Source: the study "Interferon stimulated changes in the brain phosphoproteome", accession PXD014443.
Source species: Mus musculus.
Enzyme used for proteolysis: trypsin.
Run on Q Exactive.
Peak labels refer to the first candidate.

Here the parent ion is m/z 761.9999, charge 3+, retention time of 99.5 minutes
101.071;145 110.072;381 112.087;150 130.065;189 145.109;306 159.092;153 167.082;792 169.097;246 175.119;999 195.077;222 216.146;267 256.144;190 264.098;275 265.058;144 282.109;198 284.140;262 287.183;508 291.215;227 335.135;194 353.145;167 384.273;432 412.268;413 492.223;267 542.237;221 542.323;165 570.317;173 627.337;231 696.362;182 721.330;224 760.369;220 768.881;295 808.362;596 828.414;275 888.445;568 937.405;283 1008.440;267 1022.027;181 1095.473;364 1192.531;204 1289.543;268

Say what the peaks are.
175.12 = y1 +R | 492.22 = y4 +AMD | 721.33 = y6 +TQ | 808.36 = y7 +S | 937.41 = y8 +E | 1008.44 = y9 +A | 1095.47 = y10 +S | 1192.53 = y11 +P | 216.15 = b1 +[iTRAQ4plex]-A | 287.18 = b2 +A | 570.32 = b4 +PW | 627.34 = b5 +G | 828.41 = b7 +SN | 696.36 = b6-H2O | 542.32 = a4 | 169.10 = int(AP) | 256.14 = int(PW-CO) | 265.06 = int(PS[Phospho]) | 284.14 = int(PW) | 542.24 = int(PWGSN) | 101.07 = immonium Q | 112.09 = immonium R-NH3 | 159.09 = immonium W | 145.11 = intact tag

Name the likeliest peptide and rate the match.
{"[iTRAQ4plex]-AAPWGSNPS[Phospho]PSAESTQAMDR": 0.95}

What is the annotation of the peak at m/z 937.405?
The identity of the m/z 937.405 peak is y8: the last 8 residues (ESTQAMDR), charge 1+.